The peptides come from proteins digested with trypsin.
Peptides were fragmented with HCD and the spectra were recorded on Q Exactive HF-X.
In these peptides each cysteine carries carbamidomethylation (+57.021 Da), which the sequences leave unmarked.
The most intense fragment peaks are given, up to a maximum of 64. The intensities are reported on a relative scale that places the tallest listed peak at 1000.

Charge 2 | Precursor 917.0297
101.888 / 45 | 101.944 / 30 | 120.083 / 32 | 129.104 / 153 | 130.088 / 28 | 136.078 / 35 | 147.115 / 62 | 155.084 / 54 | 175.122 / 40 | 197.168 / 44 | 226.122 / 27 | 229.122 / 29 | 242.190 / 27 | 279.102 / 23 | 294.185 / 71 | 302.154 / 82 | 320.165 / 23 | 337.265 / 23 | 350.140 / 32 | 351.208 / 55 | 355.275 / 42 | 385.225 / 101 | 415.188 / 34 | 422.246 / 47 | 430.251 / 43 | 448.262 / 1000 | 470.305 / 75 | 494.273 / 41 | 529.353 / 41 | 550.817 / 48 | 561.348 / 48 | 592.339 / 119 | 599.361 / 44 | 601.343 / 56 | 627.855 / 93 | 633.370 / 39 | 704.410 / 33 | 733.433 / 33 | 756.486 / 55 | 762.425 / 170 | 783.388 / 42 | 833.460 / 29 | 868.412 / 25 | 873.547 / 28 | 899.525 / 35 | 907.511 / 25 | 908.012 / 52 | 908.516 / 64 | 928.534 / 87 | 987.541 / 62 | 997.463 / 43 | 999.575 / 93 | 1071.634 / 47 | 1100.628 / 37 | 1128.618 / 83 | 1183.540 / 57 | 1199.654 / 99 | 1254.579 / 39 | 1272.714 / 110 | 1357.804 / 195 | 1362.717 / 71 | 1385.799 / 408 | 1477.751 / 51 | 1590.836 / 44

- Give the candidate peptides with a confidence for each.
  RLDTIYPQITAIPGFK
How sure: confident, 99%

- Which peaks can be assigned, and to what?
  Imm-F at 120.083, y1-H2O at 129.104, y1-NH3 at 130.088, Imm-Y at 136.078, y1 at 147.115, internal PG at 155.084, internal PQ at 226.122, internal LD at 229.122, y2 at 294.185, internal PGF at 302.154, y3 at 351.208, b3 at 385.225, y4-H2O at 430.251, y4 at 448.262, b8++ at 494.273, b9++ at 550.817, y5 at 561.348, b10-H2O++ at 592.339, b5 at 599.361, b10++ at 601.343, b11-H2O++ at 627.855, y7 at 733.433, b6 at 762.425, parent-NH3++ at 908.516, b8 at 987.541, y10 at 1071.634, b9 at 1100.628, b11 at 1272.714, a12 at 1357.804, b12 at 1385.799
Likely interfering peptide: KLLDYAEAGDNIGALLR [z=2] - y1 at 175.122, b2 at 242.190, b3 at 355.275, b4 at 470.305, y5 at 529.353, b5 at 633.370, b6 at 704.410, y7 at 756.486, y9 at 928.534, y10 at 999.575, y11 at 1128.618, y12 at 1199.654, y13 at 1362.717, y14 at 1477.751, y15 at 1590.836